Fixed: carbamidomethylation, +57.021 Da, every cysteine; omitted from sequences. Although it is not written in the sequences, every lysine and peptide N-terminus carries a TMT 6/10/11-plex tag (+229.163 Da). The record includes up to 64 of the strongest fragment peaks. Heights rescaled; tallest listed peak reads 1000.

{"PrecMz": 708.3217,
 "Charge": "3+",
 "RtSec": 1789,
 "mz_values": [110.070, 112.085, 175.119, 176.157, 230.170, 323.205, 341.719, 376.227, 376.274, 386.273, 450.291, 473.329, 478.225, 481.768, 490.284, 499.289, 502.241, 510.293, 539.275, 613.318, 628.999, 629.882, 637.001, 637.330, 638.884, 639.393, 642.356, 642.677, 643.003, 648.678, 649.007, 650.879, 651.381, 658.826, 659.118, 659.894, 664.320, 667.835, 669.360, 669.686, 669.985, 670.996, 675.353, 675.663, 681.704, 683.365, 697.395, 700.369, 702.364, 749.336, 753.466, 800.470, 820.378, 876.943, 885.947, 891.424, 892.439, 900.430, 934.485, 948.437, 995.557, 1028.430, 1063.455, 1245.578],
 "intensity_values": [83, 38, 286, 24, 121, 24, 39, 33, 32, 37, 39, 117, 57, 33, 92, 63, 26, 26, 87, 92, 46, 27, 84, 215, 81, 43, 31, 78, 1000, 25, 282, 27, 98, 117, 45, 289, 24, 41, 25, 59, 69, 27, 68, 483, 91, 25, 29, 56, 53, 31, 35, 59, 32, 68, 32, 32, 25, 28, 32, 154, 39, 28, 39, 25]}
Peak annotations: prec-H3PO4^3+ (675.663) | y1 (175.119) | y10 (948.437) | tag ion (230.170) | b7-H3PO4^2+ (539.275) | y4 (478.225) | b4-H3PO4^2+ (341.719) | y11 (1063.455) | imm R-NH3 (112.085) | b1 (386.273) | b6-H3PO4^2+ (481.768) | y9 (891.424) | y8 (820.378) | y7 (749.336) | y13-H3PO4 (1245.578)
Proposed peptide: RAS[Phospho]RS[Phospho]LDGAAAAESTDR
Estimated probability: 99%
Elemental formula: C75[13C]4H138N27[15N]O36P2; Error: +1.1 ppm; Bond coverage: 8 of 16; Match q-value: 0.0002; Organism: Mus musculus; Observed mass: 2121.943 Da; Order taken from the database: A2-L6, A11-E13, S14-D16

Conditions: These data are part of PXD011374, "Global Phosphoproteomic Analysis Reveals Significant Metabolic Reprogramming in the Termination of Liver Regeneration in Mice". The sample under study is from Mus musculus. Recorded for this sample: material: liver; extract: phosphopeptides (IMAC enrichment). Proteins were proteolysed with trypsin. Fragmentation: HCD; instrument: Q Exactive Plus.